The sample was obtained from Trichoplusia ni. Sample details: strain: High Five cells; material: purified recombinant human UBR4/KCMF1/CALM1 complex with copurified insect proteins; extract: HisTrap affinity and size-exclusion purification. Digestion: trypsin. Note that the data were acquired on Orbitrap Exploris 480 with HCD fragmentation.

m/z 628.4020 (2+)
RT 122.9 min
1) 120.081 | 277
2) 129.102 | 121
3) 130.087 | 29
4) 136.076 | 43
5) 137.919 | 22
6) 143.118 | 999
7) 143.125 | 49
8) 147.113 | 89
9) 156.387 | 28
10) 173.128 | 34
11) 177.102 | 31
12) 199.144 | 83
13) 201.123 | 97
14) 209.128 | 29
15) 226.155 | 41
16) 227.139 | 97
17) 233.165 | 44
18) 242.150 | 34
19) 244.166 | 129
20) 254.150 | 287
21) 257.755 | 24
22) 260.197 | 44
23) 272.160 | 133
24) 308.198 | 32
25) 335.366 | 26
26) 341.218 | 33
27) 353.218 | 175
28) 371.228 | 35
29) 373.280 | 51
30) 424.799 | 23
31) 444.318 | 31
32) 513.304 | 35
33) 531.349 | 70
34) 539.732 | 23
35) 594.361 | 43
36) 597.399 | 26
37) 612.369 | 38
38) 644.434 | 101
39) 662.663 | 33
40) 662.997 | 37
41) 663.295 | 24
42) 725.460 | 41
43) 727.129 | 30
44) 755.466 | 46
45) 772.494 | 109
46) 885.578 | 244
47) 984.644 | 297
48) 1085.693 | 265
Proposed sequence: [Carbamidomethyl]-ITVLQLSALLK (prob. 80%) / anything else (prob. 20%)
Precursor neutral mass: 1254.789 Da
Ions assigned: 147.11 -> y1; 260.20 -> y2; 373.28 -> y3; 444.32 -> y4; 531.35 -> y5; 644.43 -> y6; 772.49 -> y7; 885.58 -> y8; 984.64 -> y9; 1085.69 -> y10; 272.16 -> b2; 371.23 -> b3; 612.37 -> b5; 725.46 -> b6; 129.10 -> y1-H2O; 130.09 -> y1-NH3; 755.47 -> y7-NH3; 254.15 -> b2-H2O; 353.22 -> b3-H2O; 594.36 -> b5-H2O; 143.12 -> a1; 244.17 -> a2; 173.13 -> TV-CO internal; 201.12 -> TV internal; 242.15 -> LQ internal; 341.22 -> VLQ internal